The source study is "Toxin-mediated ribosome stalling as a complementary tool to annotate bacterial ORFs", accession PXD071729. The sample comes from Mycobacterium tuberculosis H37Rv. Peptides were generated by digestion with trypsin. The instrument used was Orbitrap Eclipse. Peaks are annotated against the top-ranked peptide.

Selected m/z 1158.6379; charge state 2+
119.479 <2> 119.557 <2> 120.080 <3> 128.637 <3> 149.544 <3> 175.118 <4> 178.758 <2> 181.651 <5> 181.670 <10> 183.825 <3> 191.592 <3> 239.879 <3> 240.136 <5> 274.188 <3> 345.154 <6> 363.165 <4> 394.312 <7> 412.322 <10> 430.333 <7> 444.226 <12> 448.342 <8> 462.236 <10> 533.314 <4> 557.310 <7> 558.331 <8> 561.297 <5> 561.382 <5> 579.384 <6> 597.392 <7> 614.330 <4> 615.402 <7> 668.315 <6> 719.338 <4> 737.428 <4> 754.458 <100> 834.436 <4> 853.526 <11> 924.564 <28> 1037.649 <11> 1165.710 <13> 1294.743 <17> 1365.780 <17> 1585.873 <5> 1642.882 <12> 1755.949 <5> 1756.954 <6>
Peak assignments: 120.080 is imm. F; 175.118 is y1; 240.136 is b3-H2O; 274.188 is y2; 363.165 is int SAFG; 444.226 is b5-H2O; 462.236 is b5; 558.331 is y5; 561.297 is b6; 737.428 is y7-NH3; 754.458 is y7; 853.526 is y8; 924.564 is y9; 1037.649 is y10; 1165.710 is y11; 1294.743 is y12; 1365.780 is y13; 1585.873 is y15; 1642.882 is y16; 1755.949 is y17; 1756.954 is y17 M+1
Ranking:
  VSAFGVLGGYAEQIAVPVANVVR [0.99]
Modified residues: none
Monoisotopic mass: 2315.2638 Da
Precursor mass error: -1.1 ppm
Matched intensity: 69%
Cleavages seen: 14 of 22
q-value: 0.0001
Protein match: Possible quinone oxidoreductase (NADPH:quinone oxidoreductase) (Zeta-crystallin) (Rv0149, P96826)
Position in protein: 84-106
Observed mass: 2315.261 Da
Residues the ladder does not order: V1-G5, G9-Y10, P17-V18, A19-V21